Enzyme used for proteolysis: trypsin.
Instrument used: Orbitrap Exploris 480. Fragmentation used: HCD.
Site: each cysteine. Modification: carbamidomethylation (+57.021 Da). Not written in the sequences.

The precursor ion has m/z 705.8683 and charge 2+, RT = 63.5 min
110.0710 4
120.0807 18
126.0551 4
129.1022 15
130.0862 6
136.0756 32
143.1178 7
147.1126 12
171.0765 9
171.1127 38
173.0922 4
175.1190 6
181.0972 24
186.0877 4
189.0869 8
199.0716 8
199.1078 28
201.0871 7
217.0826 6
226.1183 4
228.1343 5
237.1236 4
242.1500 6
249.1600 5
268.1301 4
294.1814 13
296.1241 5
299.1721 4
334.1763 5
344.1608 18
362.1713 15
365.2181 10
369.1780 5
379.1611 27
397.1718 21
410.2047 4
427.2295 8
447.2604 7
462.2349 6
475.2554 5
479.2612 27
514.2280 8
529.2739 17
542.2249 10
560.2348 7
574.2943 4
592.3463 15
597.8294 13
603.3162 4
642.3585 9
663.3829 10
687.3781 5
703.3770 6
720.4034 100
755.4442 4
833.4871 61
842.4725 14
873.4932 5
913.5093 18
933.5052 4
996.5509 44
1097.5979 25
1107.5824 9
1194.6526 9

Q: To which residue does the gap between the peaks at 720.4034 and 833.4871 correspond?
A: For a gap of 113.0837, the match is leucine or isoleucine (L/I), with residue mass 113.0841.

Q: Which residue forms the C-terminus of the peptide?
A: K (lysine).

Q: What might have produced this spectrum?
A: ESPTYLGAINAFK (confident)

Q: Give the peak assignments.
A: 120.0807 (imm(F)), 129.1022 (y1-H2O), 130.0862 (y1-NH3), 136.0756 (imm(Y)), 143.1178 (int(LG-CO)), 147.1126 (y1), 171.1127 (int(LG)), 181.0972 (int(PT-H2O)), 186.0877 (int(NA)), 189.0869 (a2), 199.0716 (b2-H2O), 199.1078 (int(PT)), 217.0826 (b2), 228.1343 (int(IN)), 242.1500 (int(LGA)), 294.1814 (y2), 296.1241 (b3-H2O), 299.1721 (int(AIN)), 334.1763 (int(YLG)), 344.1608 (int(PTY-H2O)), 362.1713 (int(PTY)), 365.2181 (y3), 397.1718 (b4-H2O), 462.2349 (y4-NH3), 475.2554 (int(PTYL)), 479.2612 (y4), 560.2348 (b5-H2O), 592.3463 (y5), 597.8294 (y11(2+)), 603.3162 (int(PTYLGA)), 663.3829 (y6), 703.3770 (y7-NH3), 720.4034 (y7), 833.4871 (y8), 996.5509 (y9), 1097.5979 (y10), 1194.6526 (y11)

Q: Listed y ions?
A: y1, y2, y3, y4, y5, y6, y7, y8, y9, y10 and y11.